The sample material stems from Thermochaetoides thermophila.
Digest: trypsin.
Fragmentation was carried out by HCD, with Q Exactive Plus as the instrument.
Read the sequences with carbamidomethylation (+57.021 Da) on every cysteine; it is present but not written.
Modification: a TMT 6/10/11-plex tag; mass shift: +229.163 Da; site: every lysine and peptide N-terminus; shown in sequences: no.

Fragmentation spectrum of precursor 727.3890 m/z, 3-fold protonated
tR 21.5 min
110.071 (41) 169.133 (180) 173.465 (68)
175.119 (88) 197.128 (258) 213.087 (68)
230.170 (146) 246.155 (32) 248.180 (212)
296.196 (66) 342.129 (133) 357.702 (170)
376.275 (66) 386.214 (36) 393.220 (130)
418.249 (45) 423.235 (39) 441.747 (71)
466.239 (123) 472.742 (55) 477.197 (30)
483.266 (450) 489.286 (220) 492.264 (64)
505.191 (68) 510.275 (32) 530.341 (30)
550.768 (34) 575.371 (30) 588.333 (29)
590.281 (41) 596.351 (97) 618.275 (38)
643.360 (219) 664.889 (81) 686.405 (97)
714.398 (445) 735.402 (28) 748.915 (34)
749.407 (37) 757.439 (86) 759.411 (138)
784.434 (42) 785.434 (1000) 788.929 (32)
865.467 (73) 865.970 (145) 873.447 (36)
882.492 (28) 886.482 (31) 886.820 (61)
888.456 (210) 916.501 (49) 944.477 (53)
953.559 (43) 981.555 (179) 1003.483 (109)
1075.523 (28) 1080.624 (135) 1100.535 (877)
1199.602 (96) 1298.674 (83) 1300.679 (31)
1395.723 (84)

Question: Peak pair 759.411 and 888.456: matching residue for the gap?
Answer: The residue mass of glutamate (E) is 129.043, which matches the gap of 129.045.

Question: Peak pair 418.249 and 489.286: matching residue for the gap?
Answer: Gap: 71.037 | Match: alanine (A) | Residue mass: 71.037

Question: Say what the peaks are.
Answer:
* 175.119 = y1 +R
* 386.214 = y3 +PN
* 483.266 = y4 +P
* 596.351 = y5 +L
* 759.411 = y6 +Y
* 888.456 = y7 +E
* 1003.483 = y8 +D
* 1100.535 = y9 +P
* 550.768 = y9++
* 1199.602 = y10 +V
* 1298.674 = y11 +V
* 1395.723 = y12 +P
* 418.249 = b2 +ST
* 489.286 = b3 +A
* 643.360 = b5 +PG
* 714.398 = b6 +A
* 785.434 = b7 +A
* 882.492 = b8 +P
* 981.555 = b9 +V
* 1080.624 = b10 +V
* 466.239 = y4-NH3
* 873.447 = y17-NH3++
* 686.405 = a6
* 757.439 = a7
* 953.559 = a9
* 169.133 = internal PV-CO
* 197.128 = internal PV
* 213.087 = internal PD
* 296.196 = internal PVV
* 342.129 = internal PDE
* 505.191 = internal PDEY
* 618.275 = internal PDEYL
* 230.170 = whole tag

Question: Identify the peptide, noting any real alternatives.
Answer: STAPGAAPVVPDEYLPPNR (prob. 99%)

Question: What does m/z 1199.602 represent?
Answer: That peak, m/z 1199.602, is y10: the last 10 residues (VPDEYLPPNR), charge 1+.

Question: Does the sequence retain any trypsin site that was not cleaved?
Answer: Missed sites: 0.

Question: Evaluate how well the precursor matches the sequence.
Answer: m/z calculated: 727.3898. Resulting error: -1.1 ppm.

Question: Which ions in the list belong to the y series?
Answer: y1, y3, y4, y5, y6, y7, y8, y9, y10, y11 and y12.